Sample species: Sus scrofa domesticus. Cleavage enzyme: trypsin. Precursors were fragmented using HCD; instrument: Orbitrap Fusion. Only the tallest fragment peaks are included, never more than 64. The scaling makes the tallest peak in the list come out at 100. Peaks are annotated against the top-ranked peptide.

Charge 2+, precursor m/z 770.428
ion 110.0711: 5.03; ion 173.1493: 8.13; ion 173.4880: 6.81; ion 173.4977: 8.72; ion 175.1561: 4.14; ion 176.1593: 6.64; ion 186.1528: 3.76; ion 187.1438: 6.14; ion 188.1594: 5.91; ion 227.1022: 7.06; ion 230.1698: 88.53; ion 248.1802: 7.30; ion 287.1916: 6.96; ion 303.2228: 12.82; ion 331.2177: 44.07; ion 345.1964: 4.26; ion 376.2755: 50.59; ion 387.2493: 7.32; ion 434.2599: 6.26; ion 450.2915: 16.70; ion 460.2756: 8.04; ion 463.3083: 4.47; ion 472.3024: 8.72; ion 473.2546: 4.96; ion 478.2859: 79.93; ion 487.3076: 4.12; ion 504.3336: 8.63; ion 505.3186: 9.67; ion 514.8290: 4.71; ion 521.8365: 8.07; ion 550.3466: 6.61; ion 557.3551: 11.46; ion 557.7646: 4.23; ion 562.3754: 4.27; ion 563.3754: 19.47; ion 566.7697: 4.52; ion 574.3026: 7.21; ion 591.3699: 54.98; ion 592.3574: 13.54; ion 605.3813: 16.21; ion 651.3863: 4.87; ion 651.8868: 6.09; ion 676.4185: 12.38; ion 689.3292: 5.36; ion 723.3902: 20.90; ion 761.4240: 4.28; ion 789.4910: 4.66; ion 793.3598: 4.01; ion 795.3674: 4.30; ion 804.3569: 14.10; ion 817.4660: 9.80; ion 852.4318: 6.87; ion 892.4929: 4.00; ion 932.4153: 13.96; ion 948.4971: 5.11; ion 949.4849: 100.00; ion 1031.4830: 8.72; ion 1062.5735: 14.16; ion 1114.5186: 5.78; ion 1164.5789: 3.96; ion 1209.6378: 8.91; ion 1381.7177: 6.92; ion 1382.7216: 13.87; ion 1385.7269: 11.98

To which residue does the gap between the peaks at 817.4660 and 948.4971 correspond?
A gap of 131.0311 fits methionine (M), residue mass 131.0405.

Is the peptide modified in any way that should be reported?
Yes, it has a TMT 6/10/11-plex tag on the N-terminus and a TMT 6/10/11-plex tag on K9.

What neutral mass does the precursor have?
1538.841 Da = 2 × (m/z − 1.00728).

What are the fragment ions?
376.2755 -> y1 +K[TMT6plex] | 505.3186 -> y2 +E | 723.3902 -> y4 +MS | 852.4318 -> y5 +E | 949.4849 -> y6 +P | 1062.5735 -> y7 +L | 1209.6378 -> y8 +F | 331.2177 -> b1 +[TMT6plex]-T | 478.2859 -> b2 +F | 591.3699 -> b3 +L | 817.4660 -> b5 +PE | 948.4971 -> b6 +M | 1164.5789 -> b8 +SE | 487.3076 -> y2-H2O | 460.2756 -> b2-H2O | 303.2228 -> a1 | 450.2915 -> a2 | 563.3754 -> a3 | 761.4240 -> parent-H2O^2 | 227.1022 -> internal PE | 230.1698 -> whole tag

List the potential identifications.
[TMT6plex]-TFLPEMSEK[TMT6plex] 99%